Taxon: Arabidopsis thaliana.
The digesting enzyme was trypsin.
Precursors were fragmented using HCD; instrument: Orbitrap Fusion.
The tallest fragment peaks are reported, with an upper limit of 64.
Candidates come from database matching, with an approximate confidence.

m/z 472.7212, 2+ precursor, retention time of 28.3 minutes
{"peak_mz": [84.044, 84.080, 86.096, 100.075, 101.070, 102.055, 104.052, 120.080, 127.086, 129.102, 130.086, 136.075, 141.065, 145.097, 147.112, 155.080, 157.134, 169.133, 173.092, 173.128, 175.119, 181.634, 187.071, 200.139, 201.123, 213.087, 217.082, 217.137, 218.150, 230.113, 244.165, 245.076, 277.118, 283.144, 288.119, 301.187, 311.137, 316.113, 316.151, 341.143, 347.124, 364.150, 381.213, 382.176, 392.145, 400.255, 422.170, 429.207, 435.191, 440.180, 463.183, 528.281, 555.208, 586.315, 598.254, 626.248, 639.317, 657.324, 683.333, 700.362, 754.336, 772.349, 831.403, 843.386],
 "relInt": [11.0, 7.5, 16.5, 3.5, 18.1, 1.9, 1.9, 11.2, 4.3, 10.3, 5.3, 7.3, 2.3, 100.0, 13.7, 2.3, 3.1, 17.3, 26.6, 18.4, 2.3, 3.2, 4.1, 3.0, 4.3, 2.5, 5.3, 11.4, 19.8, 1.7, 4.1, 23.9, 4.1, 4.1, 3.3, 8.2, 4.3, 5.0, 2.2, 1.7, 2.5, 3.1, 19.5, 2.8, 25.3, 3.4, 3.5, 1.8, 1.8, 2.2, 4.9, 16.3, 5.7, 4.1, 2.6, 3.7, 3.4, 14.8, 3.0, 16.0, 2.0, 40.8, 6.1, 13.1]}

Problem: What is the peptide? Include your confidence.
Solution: TADEFYAK (confidence 0.99)

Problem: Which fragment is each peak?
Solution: 84.044 = immonium E-H2O; 84.080 = immonium K-NH3; 102.055 = immonium E; 120.080 = immonium F; 129.102 = y1-H2O+; 130.086 = y1-NH3+; 136.075 = immonium Y; 145.097 = a2+; 147.112 = y1+; 155.080 = b2-H2O+; 173.092 = b2+; 187.071 = internal AD; 200.139 = y2-H2O+; 201.123 = y2-NH3+; 217.082 = internal DE-CO; 218.150 = y2+; 245.076 = internal DE; 277.118 = internal EF; 283.144 = internal FY-CO; 288.119 = b3+; 311.137 = internal FY; 316.113 = internal ADE; 381.213 = y3+; 382.176 = internal FYA; 392.145 = internal DEF; 422.170 = internal EFY-H2O; 440.180 = internal EFY; 463.183 = internal ADEF; 528.281 = y4+; 555.208 = internal DEFY; 639.317 = y5-H2O+; 657.324 = y5+; 754.336 = y6-H2O+; 772.349 = y6+; 843.386 = y7+